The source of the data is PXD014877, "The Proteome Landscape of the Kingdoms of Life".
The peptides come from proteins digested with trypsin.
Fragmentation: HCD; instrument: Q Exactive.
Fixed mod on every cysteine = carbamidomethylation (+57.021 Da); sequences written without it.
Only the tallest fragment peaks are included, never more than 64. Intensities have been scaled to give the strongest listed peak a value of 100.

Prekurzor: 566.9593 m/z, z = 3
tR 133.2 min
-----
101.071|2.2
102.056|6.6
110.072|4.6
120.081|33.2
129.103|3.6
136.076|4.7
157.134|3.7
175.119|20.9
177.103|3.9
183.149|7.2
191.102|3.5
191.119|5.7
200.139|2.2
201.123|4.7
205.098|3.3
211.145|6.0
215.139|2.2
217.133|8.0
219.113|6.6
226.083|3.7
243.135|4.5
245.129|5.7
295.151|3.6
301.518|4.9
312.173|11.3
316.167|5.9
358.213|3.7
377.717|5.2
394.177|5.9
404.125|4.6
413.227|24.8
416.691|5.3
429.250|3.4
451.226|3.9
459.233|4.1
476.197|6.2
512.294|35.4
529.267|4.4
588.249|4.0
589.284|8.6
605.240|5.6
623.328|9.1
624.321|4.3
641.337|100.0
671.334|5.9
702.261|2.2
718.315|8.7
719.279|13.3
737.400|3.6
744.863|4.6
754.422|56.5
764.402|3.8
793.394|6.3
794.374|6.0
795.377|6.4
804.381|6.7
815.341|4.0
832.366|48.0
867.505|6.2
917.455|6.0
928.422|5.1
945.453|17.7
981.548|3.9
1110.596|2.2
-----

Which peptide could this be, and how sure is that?
LPFACENIIEVTHR, very high, 99%

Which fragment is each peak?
{"imm(E)": 102.056, "imm(H)": 110.072, "imm(F)": 120.081, "y1": 175.119, "a2": 183.149, "int(FA-CO)": 191.119, "int(VT)": 201.123, "b2": 211.145, "int(IE-CO)": 215.139, "int(PF-CO)": 217.133, "int(FA)": 219.113, "int(IE)": 243.135, "int(PF)": 245.129, "y2-NH3": 295.151, "int(PFA)": 316.167, "b3": 358.213, "y6 2+": 377.717, "int(CEN)": 404.125, "y3": 413.227, "b4": 429.250, "int(PFAC)": 476.197, "y4": 512.294, "y13 3+": 529.267, "b5": 589.284, "int(PFACE)": 605.240, "y5-H2O": 623.328, "y5": 641.337, "y11 2+": 671.334, "int(PFACEN)": 719.279, "y6-NH3": 737.400, "y12 2+": 744.863, "y6": 754.422, "y13 2+": 793.394, "b7-NH3": 815.341, "b7": 832.366, "y7": 867.505, "a8": 917.455, "b8-NH3": 928.422, "b8": 945.453, "y8": 981.548, "y9": 1110.596}